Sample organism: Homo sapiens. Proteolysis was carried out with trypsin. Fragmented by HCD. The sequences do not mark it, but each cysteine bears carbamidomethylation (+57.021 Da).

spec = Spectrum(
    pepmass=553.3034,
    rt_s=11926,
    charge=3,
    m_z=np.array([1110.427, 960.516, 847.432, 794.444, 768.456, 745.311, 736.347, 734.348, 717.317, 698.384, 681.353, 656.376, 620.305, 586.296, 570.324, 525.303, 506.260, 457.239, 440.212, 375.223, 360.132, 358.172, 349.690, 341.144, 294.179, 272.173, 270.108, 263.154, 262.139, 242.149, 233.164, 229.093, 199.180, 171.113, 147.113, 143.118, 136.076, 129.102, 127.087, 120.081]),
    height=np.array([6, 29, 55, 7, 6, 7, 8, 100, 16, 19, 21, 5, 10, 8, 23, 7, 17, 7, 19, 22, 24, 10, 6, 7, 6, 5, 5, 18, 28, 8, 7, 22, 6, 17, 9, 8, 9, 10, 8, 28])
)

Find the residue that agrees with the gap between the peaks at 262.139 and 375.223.
Spacing 113.084 -> leucine or isoleucine (L/I), residue mass 113.084.

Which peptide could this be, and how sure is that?
[Carbamyl]-VADKIQLINNMLDK
How sure: confident
Alternatives: none found

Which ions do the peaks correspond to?
129.102 y1-H2O | 147.113 y1 | 229.093 NN internal | 242.149 IQ internal | 262.139 y2 | 349.690 b6++ | 360.132 NNM internal | 375.223 y3 | 440.212 b4-NH3 | 457.239 b4 | 506.260 y4 | 570.324 b5 | 620.305 y5 | 656.376 y11-H2O++ | 681.353 b6-NH3 | 698.384 b6 | 717.317 y6-NH3 | 734.348 y6 | 794.444 b7-NH3 | 847.432 y7 | 960.516 y8

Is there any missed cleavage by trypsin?
Cleavage did not occur after K4; the total is 1.